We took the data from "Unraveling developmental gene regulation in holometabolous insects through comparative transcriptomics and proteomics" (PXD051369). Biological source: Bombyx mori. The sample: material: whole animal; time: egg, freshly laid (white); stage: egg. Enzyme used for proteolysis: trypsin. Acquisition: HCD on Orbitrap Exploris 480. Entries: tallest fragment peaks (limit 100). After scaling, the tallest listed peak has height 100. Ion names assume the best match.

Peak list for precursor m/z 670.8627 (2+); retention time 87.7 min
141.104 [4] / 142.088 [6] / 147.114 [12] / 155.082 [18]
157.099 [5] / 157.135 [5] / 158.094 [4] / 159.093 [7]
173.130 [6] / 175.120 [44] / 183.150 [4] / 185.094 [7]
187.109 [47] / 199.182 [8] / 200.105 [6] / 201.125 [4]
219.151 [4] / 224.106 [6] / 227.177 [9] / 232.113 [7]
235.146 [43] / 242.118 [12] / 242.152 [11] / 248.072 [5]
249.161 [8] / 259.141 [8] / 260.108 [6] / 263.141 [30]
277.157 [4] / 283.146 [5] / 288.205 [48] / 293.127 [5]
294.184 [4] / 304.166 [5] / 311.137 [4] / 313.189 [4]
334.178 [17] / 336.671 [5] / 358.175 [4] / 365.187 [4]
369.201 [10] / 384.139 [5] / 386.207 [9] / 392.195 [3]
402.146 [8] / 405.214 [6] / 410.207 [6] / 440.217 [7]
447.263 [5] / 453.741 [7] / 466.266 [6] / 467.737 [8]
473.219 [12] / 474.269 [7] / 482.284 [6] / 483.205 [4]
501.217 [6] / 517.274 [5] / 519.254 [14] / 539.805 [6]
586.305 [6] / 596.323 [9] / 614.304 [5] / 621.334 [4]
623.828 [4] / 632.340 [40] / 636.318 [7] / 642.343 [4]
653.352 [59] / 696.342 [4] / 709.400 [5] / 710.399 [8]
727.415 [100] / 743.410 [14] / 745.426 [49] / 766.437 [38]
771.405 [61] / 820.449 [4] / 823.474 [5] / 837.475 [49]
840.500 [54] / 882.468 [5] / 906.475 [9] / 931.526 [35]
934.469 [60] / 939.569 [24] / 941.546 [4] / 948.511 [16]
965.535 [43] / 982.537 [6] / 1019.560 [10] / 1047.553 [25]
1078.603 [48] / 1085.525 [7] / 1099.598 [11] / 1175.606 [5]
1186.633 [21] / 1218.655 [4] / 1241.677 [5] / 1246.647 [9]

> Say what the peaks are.
| m/z | ion |
|---|---|
| 175.120 | y1 +R |
| 288.205 | y2 +I |
| 517.274 | y4 +ND |
| 727.415 | y6 +PI |
| 840.500 | y7 +L |
| 939.569 | y8 +V |
| 1099.598 | y9 +C(cam) |
| 1186.633 | y10 +S |
| 642.343 | y11(2+) +P |
| 155.082 | b2 +GP |
| 242.118 | b3 +S |
| 402.146 | b4 +C(cam) |
| 501.217 | b5 +V |
| 614.304 | b6 +L |
| 158.094 | y1-NH3 |
| 386.207 | y3-NH3 |
| 709.400 | y6-H2O |
| 823.474 | y7-NH3 |
| 224.106 | b3-H2O |
| 384.139 | b4-H2O |
| 483.205 | b5-H2O |
| 473.219 | a5 |
| 586.305 | a6 |
| 440.217 | PIND internal |

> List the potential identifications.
{"GPSC(cam)VLPINDIR": "90%"}

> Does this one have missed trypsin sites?
Zero.

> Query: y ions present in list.
y1, y2, y4, y6, y7, y8, y9, y10 and y11.